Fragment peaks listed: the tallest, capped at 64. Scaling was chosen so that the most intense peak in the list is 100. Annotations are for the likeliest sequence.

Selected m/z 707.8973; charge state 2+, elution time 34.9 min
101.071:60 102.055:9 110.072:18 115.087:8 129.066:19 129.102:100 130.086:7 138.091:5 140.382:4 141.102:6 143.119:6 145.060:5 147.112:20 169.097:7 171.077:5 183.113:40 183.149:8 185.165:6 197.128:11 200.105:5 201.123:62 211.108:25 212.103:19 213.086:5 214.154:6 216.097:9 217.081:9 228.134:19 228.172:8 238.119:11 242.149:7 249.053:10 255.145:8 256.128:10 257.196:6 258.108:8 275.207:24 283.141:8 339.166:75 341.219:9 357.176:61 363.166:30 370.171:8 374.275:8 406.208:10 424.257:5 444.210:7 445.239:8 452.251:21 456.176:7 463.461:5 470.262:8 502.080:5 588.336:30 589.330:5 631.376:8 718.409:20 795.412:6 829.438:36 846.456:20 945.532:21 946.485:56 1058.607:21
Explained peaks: a1 (101.07) | immonium E (102.06) | internal GA (129.07) | y1-H2O (129.10) | y1-NH3 (130.09) | internal SG (145.06) | y1 (147.11) | b2-NH3 (211.11) | internal QS (216.10) | b2 (228.13) | internal VK (228.17) | y2-H2O (257.20) | internal GAE (258.11) | y2 (275.21) | b3-H2O (339.17) | internal LVQ (341.22) | b3 (357.18) | y3 (374.28) | b4-H2O (452.25) | b4 (470.26) | y6 (631.38) | y7 (718.41) | y8-NH3 (829.44) | y8 (846.46) | y9 (945.53) | y10 (1058.61)
Ranking:
* QVQ(+0.98)LVQSGAEVKK (confidence 0.95)
* Q(+0.98)VQLVQSGAEVKK (confidence 0.05)
Positional isomers that this scan does not fully resolve.
Mods: deamidation on Q3 | Calculated mass: 1413.7827 Da | Error: -1.9 ppm | Share of listed intensity explained: 57% | Bond coverage: 9 of 12

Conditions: Sample species: Homo sapiens. The experiment used HCD for fragmentation.